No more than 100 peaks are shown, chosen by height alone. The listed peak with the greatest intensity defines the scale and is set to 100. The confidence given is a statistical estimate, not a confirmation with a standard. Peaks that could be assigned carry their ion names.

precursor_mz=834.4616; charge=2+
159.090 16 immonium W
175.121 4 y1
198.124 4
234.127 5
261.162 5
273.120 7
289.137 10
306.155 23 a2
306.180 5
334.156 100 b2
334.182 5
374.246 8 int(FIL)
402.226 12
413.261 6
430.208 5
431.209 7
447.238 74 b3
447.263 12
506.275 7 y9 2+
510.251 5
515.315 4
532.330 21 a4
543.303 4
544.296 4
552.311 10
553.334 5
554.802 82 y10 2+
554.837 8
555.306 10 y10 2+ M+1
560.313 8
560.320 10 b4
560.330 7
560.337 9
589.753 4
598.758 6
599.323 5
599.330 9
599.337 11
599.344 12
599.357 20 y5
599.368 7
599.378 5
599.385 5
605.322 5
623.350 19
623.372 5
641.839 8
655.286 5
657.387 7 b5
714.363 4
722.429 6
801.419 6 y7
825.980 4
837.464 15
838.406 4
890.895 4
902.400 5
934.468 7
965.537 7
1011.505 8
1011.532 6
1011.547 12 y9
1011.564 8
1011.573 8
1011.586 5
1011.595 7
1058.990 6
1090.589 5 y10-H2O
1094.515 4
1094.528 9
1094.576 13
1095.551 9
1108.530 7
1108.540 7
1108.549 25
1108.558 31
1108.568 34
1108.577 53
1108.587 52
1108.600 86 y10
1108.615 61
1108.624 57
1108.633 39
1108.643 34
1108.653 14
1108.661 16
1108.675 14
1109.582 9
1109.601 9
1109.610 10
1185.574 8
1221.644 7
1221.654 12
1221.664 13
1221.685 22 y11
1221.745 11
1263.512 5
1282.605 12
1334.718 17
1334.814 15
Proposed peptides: {"WFILPPISDPVVER": "99%"}
PTMs: none; Formula: C81H122N18O20; Precursor error: +0.2 ppm; Bonds covered: 7 of 13; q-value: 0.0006; Measured neutral mass: 1666.909 Da; Residues whose order the peaks leave open: W1-F2, P6-I7, S8-D9, P10-E13

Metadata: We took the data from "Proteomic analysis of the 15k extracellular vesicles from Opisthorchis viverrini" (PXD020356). Organism: Opisthorchis viverrini. Conditions of this sample: material: extracellular vesicles pelleting at 15,000 g (microvesicles); extract: EV cargo (luminal) proteins. Proteolytic enzyme: trypsin. Acquisition was done on TripleTOF 6600.